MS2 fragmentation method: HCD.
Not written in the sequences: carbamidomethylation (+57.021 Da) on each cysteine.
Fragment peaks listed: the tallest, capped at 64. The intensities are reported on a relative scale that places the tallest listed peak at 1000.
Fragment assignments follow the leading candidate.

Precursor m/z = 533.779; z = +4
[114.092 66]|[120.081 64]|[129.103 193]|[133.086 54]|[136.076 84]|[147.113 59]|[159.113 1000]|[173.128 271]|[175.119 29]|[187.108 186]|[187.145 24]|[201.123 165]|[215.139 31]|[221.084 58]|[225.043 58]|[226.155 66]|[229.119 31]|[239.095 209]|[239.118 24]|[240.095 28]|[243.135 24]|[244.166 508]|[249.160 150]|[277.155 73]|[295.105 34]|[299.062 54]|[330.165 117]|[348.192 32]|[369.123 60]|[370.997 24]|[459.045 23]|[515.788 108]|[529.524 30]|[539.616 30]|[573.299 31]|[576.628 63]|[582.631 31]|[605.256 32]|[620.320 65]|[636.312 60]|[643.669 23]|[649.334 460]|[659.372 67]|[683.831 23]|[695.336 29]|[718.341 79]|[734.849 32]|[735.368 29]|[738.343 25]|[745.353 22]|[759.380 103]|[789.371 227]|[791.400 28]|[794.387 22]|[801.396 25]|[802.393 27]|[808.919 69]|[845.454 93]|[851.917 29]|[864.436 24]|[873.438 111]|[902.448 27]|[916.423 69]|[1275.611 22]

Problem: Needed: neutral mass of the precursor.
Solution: M = (m/z − 1.00728) × 4 = 2131.087 Da.

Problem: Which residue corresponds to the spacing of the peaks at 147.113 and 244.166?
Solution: Observed difference: 97.053. Matching residue: proline (P). Residue mass: 97.053.

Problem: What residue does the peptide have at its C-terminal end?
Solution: The residue is lysine (K).

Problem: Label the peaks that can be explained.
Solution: y1 = 147.113, y2 = 244.166, y8 = 845.454, y10 2+ = 515.788, y11 2+ = 573.299, y13 2+ = 695.336, y14 2+ = 759.380, y15 2+ = 808.919, y15 3+ = 539.616, y16 2+ = 873.438, y16 3+ = 582.631, y17 3+ = 620.320, y18 3+ = 649.334, b2 = 187.108, y1-H2O = 129.103, y2-H2O = 226.155, y16-H2O 2+ = 864.436, b15-H2O 2+ = 794.387, a2 = 159.113, p-NH3 4+ = 529.524, internal SL-CO = 173.128, internal SL = 201.123, internal LE-CO = 215.139, internal EV = 229.119, internal LE = 243.135, internal SLE = 330.165, F immonium = 120.081

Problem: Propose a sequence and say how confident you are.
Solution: {"SVSLEVKEDDGKGNFSPVPK": "99%"}

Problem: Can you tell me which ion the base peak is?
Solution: That's a2 at m/z 159.113, in other words the first 2 residues (SV), charge 1+, minus CO.